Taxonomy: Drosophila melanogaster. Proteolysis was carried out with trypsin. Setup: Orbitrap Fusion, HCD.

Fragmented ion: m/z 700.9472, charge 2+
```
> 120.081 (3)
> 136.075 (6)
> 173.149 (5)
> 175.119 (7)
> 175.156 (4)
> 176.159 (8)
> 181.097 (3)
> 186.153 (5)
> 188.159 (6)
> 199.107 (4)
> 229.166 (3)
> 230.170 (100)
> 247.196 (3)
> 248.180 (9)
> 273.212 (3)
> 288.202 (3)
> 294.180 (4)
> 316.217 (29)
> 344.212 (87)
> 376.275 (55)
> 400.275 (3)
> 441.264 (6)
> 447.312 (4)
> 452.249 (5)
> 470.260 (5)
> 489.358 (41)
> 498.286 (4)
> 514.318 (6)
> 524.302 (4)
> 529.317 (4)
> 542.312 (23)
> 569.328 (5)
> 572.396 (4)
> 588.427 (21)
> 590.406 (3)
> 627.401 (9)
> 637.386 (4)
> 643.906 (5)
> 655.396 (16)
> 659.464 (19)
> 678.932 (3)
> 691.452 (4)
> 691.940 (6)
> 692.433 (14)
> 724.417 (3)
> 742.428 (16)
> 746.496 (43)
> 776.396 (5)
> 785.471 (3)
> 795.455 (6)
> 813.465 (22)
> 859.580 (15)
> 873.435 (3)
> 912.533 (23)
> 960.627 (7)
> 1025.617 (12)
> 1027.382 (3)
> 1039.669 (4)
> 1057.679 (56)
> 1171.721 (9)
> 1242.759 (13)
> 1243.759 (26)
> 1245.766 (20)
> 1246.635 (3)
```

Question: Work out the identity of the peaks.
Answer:
ion	m/z
int. PT-H2O	181.097
int. PT	199.107
whole tag	230.170
a1	316.217
b1	344.212
y1	376.275
b2	441.264
int. PTISA	470.260
y2	489.358
a3	514.318
b3-H2O	524.302
b3	542.312
int. PTISAV	569.328
y3	588.427
a4	627.401
b4-H2O	637.386
b4	655.396
y4	659.464
precursor-H2O++	691.940
precursor-NH3++	692.433
b5-H2O	724.417
b5	742.428
y5	746.496
a6	785.471
b6-H2O	795.455
b6	813.465
y6	859.580
b7	912.533
y7	960.627
b8	1025.617
y8-H2O	1039.669
y8	1057.679

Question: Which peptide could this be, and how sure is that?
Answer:
1) (+229.16)-NPTISAVLK(+229.16) (99%)

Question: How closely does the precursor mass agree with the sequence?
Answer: The computed m/z is 700.9475; the error is therefore -0.4 ppm.

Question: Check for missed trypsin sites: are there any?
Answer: It has none.